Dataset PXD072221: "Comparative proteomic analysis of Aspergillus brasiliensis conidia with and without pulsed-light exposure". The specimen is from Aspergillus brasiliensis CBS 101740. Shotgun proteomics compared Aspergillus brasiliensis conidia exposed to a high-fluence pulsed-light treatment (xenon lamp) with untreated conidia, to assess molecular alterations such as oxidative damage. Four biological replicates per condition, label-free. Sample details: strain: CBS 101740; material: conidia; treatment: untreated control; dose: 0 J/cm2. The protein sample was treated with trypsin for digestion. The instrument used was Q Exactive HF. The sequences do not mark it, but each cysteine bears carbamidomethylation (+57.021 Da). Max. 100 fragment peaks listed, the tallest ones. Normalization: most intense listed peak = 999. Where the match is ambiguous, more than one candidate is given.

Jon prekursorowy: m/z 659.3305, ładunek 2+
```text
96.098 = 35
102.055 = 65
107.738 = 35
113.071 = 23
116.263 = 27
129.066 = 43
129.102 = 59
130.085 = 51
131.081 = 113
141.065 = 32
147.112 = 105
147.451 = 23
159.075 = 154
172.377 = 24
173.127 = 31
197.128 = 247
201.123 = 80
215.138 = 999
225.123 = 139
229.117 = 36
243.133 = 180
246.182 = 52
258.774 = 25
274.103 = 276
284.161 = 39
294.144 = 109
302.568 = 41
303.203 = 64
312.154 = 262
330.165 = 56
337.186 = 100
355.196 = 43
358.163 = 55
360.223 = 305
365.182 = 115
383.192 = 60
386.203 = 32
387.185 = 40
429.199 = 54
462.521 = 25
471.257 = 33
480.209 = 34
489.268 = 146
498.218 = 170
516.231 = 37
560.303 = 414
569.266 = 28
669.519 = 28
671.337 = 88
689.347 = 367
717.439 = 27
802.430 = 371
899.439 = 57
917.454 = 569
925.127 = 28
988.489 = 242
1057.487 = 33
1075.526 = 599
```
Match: ELSADLEAEGGVK
Assignment confidence: 99%
Precursor mass error: +0.4 ppm | Intensity explained: 85% | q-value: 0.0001 | From protein: Nephrocystin 3-like N-terminal domain-containing protein (ASPBRDRAFT_162737, A0A1L9U5M6) | Position in protein: 988-1000 | Taxon: Aspergillus brasiliensis | Order not fixed by the main ion series: E1-L2
Interpreted peaks:
a1	102.055
y1-H2O	129.102
y1-NH3	130.085
int(SA-CO)	131.081
int(SA-H2O)	141.065
y1	147.112
int(SA)	159.075
int(LS-CO)	173.127
int(LS)	201.123
a2	215.138
b2-H2O	225.123
int(DL)	229.117
b2	243.133
y2	246.182
int(SAD)	274.103
y3	303.203
b3-H2O	312.154
b3	330.165
int(DLE)	358.163
y4	360.223
b4-H2O	383.192
int(LSAD)	387.185
int(ADLE)	429.199
y5-H2O	471.257
y5	489.268
b5-H2O	498.218
b5	516.231
y6	560.303
y7-H2O	671.337
y7	689.347
y8	802.430
y9-H2O	899.439
y9	917.454
y10	988.489
y11	1075.526